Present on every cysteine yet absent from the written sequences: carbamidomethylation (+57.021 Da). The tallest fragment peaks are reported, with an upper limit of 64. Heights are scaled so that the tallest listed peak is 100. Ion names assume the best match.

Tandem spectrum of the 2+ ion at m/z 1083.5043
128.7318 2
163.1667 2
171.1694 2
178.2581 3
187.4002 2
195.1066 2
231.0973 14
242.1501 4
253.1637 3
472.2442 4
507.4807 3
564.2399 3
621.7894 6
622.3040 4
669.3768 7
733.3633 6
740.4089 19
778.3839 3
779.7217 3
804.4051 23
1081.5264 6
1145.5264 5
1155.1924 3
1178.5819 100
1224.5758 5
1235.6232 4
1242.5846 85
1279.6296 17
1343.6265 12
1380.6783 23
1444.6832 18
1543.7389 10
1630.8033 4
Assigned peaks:
mz,ion
733.3633,y7
804.4051,y8
1145.5264,y11
1242.5846,y12
621.7894,y12++
1343.6265,y13
1444.6832,y14
231.0973,b2
472.2442,b4
740.4089,y8-CH4SO
1081.5264,y11-CH4SO
1178.5819,y12-CH4SO
1224.5758,y12-H2O
1279.6296,y13-CH4SO
1380.6783,y14-CH4SO
1543.7389,y15-CH4SO
242.1501,internal-IQ
Possible sequences: {"TEIQSYTTPPEDAPSGM[Oxidation]VAR": "strong"}
Molecular formula: C91H144N24O35S | Cleavages seen: 8 of 19 | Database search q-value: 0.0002

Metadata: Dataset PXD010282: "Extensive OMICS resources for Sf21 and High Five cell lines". Organisms in this study: Spodoptera frugiperda and Trichoplusia ni. Sample details: strain: High Five; material: cells; extract: tryptic peptides, high pH reversed-phase prefractionated; method: MaxQuant Andromeda peak list, HCD FTMS. Peptides were produced with trypsin as the protease. Fragment peaks have been charge-reduced to 1+ wherever their charge could be determined.